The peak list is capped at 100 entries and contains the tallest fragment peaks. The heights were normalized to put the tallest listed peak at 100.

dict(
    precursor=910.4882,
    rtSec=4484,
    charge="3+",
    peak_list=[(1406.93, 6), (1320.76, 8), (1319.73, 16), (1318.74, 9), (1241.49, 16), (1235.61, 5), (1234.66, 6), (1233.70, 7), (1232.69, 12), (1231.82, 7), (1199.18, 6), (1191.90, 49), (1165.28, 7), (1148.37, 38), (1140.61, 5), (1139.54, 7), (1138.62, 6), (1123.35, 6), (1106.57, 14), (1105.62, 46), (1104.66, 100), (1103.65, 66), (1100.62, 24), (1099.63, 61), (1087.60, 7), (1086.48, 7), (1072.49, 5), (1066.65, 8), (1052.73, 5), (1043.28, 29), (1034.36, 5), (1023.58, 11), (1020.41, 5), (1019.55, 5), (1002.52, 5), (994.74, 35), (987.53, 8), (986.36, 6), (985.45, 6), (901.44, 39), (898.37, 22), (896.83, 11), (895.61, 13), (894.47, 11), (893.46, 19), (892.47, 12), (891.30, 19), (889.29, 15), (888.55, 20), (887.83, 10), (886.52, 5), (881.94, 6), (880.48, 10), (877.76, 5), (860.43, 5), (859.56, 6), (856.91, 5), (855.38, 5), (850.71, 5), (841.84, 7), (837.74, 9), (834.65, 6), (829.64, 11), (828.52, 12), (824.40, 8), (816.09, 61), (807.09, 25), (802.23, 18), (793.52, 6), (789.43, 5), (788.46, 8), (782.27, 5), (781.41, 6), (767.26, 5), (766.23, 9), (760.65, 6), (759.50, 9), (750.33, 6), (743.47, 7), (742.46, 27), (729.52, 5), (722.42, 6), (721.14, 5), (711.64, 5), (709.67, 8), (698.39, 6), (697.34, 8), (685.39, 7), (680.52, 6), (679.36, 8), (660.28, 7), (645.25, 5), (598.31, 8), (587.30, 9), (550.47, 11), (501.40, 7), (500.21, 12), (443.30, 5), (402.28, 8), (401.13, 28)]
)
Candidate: M[Oxidation]TVSPIPSYHTGVMLPFLGSPGLIAK
Assignment confidence: secure
Competing matches: none in contention
Modified residues: oxidation on M1; Molecular formula: C126H201N29O34S2; Backbone bonds with an ion: 9 of 25; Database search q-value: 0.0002; From protein: Peptidoglycan-binding protein LysM (BAE27_15035, A0A1E7YIW0); Position in protein: 103-128; Protein's organism: Acidithiobacillus caldus
Fragment assignments: [(550.47, "y11++"), (598.31, "y6"), (645.25, "b6"), (685.39, "y7"), (742.46, "y8 or b7"), (759.50, "b14++"), (807.09, "b15-H2O++"), (816.09, "b15++"), (994.74, "y19++ or b18++"), (1002.52, "y10"), (1043.28, "y20++"), (1066.65, "b20++"), (1099.63, "y11"), (1100.62, "y11 isotope"), (1148.37, "y22++"), (1191.90, "y23++"), (1241.49, "y24++")]

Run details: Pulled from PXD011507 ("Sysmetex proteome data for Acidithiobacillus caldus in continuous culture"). The biological material was derived from Acidithiobacillus caldus. The sample: strain: DSM 8584; genome: GCF_000175575.2; setting: axenic continuous culture, 38 °C; medium: Mackintosh basal salt medium with 5 mM potassium tetrathionate, pH 2.0. The enzyme used for digestion was trypsin. Setup: LTQ Orbitrap Elite, CID. Low-resolution MS/MS; allow 0.5 m/z on fragment masses.